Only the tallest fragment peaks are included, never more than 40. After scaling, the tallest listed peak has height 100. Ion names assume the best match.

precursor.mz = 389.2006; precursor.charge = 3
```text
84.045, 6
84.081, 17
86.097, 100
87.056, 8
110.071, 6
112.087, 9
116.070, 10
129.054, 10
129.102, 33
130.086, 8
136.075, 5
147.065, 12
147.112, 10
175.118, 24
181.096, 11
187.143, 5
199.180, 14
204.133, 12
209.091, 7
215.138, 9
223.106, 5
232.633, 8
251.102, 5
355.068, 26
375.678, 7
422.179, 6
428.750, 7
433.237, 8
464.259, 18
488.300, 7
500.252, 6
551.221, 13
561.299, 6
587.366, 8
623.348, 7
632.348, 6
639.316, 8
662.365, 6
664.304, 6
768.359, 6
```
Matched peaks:
mz,ion
147.112,y1 +K
639.316,y6
768.359,y7 +E
129.102,y1-H2O
130.086,y1-NH3
375.678,y7-H2O²⁺
87.056,a1
84.045,imm E-H2O
84.081,imm K-NH3
86.097,imm L/I
110.071,imm H
Leading candidate: NGLIESHNGPK
ID confidence: 0.90
Mods: none
Monoisotopic mass: 1164.5887 Da
Mass error: -7.5 ppm
Matched intensity: 43%
Backbone bonds with an ion: 3 of 10
Protein match: Putative Transcription factor IscR (NITMOv2_4318, A0A0K2GIK0)
Measured neutral mass: 1164.580 Da
Residues whose order the peaks leave open: N1-I4, S6-P10

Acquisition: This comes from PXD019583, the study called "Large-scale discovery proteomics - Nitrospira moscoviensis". The sample was taken from Nitrospira moscoviensis. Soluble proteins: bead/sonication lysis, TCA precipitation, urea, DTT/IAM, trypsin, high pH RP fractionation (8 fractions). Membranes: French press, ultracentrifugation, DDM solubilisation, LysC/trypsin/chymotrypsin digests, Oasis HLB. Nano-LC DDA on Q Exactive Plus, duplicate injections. Sample conditions: run type: fraction series; strain: M-1; genome: NZ_CP011801.1; material: cells; medium: NOB mineral salts medium with nitrite; setting: membrane bioreactor, steady state; extract: soluble protein fraction, high pH reversed-phase fractionated; fraction: high pH fraction 2. The digestion used trypsin.